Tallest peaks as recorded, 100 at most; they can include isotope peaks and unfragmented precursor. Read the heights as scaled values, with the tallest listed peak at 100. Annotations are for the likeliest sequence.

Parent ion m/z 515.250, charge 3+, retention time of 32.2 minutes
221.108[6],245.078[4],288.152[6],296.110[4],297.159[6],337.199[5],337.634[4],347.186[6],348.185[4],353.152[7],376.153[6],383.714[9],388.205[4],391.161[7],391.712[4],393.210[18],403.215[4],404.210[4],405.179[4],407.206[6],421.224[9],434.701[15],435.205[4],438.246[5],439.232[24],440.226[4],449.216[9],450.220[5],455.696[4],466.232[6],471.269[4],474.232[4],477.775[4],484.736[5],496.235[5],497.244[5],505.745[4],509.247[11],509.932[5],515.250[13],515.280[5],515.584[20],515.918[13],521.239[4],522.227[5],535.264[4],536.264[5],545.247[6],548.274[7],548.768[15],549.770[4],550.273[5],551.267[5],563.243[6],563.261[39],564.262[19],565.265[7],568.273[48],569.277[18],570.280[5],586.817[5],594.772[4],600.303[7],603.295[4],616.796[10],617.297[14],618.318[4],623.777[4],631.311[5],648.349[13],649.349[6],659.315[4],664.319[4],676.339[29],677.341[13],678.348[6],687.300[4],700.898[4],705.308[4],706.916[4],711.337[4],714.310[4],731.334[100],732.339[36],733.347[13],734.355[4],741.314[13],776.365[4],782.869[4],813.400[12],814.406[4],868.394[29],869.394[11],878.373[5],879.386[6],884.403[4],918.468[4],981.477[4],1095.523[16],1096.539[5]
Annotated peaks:
m/z 439.23: y3 +TYR
m/z 568.27: y4 +E
m/z 731.33: y5 +Y
m/z 868.39: y6 +H
m/z 434.70: y6²⁺
m/z 981.48: y7 +I
m/z 1095.52: y8 +N
m/z 548.27: y8²⁺
m/z 616.80: y9²⁺ +H
m/z 449.22: b4
m/z 563.26: b5 +N
m/z 676.34: b6 +I
m/z 813.40: b7 +H
m/z 407.21: b7²⁺
m/z 421.22: y3-H2O
m/z 714.31: y5-NH3
m/z 545.25: b5-H2O
m/z 659.32: b6-NH3
m/z 594.77: b10-H2O²⁺
m/z 535.26: a5
m/z 648.35: a6
m/z 509.25: precursor-H2O³⁺
m/z 515.25: precursor³⁺
m/z 435.21: y6²⁺ 13C
m/z 450.22: b4 13C
m/z 515.58: precursor³⁺ 13C
m/z 515.92: precursor³⁺ 13C2
m/z 564.26: b5 13C
m/z 565.27: b5 13C2
m/z 569.28: y4 13C
m/z 570.28: y4 13C2
m/z 617.30: y9²⁺ 13C
m/z 649.35: a6 13C
m/z 677.34: b6 13C
m/z 678.35: b6 13C2
m/z 732.34: y5 13C
m/z 733.35: y5 13C2
m/z 734.36: y5 13C3
m/z 814.41: b7 13C
m/z 869.39: y6 13C
Assignment: (-18.01)-EVTHNIHYETYR
Probability correct: 75%
Observed mass: 1542.728 Da

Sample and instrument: Sample source (organism): Homo sapiens. Recorded for this sample: material: cerebral cortex; clinical group: Alzheimer disease; extract: sarkosyl-insoluble fraction. Protease: trypsin. Data acquired on timsTOF Pro.